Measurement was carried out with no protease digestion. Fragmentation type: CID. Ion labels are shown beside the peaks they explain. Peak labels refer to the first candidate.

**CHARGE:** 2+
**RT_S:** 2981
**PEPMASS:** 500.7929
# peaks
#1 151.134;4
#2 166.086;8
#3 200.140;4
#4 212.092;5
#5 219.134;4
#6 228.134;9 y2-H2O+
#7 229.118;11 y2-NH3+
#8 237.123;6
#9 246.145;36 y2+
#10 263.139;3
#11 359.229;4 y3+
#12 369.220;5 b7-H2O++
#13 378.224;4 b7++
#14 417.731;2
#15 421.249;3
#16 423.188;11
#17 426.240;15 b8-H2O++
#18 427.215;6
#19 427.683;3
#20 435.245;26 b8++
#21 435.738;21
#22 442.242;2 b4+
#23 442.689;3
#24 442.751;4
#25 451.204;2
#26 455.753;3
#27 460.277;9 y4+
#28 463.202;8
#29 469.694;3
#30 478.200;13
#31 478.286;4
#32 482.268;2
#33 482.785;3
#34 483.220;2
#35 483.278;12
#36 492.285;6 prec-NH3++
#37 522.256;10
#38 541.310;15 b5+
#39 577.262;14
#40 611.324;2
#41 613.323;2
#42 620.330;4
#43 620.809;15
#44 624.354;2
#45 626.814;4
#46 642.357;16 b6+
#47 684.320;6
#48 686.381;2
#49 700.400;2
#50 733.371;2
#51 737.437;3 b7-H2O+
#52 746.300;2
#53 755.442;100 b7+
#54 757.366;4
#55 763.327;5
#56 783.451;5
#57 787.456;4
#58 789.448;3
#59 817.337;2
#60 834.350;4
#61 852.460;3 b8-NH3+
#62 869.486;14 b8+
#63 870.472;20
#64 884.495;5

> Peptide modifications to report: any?
Nope.

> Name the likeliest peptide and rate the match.
VRADVTINL
Conf.: very high

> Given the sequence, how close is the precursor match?
The deviation from the calculated m/z of 500.7929 is 0.0 ppm.

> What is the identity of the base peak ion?
The ion observed at m/z 755.442 is b7+. It represents the first 7 residues (VRADVTI), charge 1+.

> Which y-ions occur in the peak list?
y2, y3 and y4.

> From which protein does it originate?
RNA helicase aquarius (AQR, O60306), residues 535 to 543.